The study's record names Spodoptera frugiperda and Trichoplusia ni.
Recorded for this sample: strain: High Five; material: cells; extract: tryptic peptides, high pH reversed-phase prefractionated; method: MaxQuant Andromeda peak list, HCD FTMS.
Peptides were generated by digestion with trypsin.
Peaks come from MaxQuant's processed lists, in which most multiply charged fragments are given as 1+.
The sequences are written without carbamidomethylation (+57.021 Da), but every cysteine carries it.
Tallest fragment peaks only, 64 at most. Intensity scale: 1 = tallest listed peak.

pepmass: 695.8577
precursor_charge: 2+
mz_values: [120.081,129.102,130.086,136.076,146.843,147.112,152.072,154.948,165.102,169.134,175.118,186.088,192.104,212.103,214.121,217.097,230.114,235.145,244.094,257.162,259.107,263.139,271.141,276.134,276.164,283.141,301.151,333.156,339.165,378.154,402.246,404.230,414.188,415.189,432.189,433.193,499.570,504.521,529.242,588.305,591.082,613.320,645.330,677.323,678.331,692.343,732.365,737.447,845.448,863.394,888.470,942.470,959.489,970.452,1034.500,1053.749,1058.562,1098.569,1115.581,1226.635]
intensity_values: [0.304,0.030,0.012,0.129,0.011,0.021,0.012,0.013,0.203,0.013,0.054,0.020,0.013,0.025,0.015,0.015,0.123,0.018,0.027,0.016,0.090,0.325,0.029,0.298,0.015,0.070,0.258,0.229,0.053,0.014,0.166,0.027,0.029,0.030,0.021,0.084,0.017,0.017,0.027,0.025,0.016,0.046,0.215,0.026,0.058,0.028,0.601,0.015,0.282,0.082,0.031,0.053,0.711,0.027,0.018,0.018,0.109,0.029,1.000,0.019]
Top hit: FQGVNLSGADLNR (prob. 99%)
PTMs: none | Mass error: +0.6 ppm | Cleavages seen: 9 of 12 | Source protein: BTB/POZ domain-containing protein KCTD9-like (LOC113495281, A0A7E5VN40) | Residues: 238-250 | Organism: Trichoplusia ni | Observed mass: 1389.701 Da | Residues the ladder does not order: F1-Q2, A9-D10, L11-N12
Labelled peaks: 1115.58 y11, 959.49 y9, 732.37 y7, 120.08 imm. F, 276.13 b2, 845.45 y8, 333.16 b3, 645.33 y6, 402.25 y3, 1058.56 y10, 259.11 b2-17, 175.12 y1, 942.47 y9-17, 613.32 y12-18^2, 1098.57 y11-17, 271.14 internal GVN, 529.24 b5-17, 244.09 internal GAD, 588.31 y5, 186.09 internal QG, 214.12 internal VN